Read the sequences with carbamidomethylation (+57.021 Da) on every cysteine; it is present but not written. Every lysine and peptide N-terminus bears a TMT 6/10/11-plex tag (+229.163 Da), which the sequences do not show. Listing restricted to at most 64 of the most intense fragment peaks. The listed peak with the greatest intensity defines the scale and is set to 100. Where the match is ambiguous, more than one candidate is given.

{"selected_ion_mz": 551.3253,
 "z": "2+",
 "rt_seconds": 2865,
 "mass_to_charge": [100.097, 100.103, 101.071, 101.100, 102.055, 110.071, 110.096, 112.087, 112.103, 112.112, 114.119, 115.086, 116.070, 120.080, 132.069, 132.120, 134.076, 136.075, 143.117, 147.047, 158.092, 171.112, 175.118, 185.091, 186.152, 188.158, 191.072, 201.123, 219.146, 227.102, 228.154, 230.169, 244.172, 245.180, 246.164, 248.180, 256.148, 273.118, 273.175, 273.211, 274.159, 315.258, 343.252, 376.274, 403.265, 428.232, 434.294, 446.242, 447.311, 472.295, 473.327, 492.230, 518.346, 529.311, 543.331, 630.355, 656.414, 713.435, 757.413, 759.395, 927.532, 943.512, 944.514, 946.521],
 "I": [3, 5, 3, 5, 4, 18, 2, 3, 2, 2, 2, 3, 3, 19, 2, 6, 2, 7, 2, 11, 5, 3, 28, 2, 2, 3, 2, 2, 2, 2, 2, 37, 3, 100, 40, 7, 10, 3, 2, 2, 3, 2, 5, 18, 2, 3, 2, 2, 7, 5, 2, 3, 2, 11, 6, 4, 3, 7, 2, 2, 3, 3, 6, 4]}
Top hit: LEALGVDR, 99%
Molecular formula: C45[13C]4H85N12[15N]O15; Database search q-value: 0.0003
Labelled peaks: {"whole tag": 230.169, "y1": 175.118, "b5": 713.435, "b3": 543.331, "y1-NH3": 158.092, "b1": 343.252, "b2": 472.295, "E immonium": 102.055, "y6": 630.355, "R-NH3 immonium": 112.087, "b7": 927.532, "y2-NH3": 273.118, "b4": 656.414, "y7": 759.395, "a1": 315.258}

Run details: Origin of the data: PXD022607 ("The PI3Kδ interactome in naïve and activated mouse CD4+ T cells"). Species: Mus musculus. Experimental condition: material: CD4+ T cell blasts; extract: streptavidin affinity purification; mixed: p110δ-AviTag vs control pull-down, unstimulated vs TCR-stimulated. Enzyme used for proteolysis: trypsin. Note that the data were acquired on Q Exactive Plus with HCD fragmentation.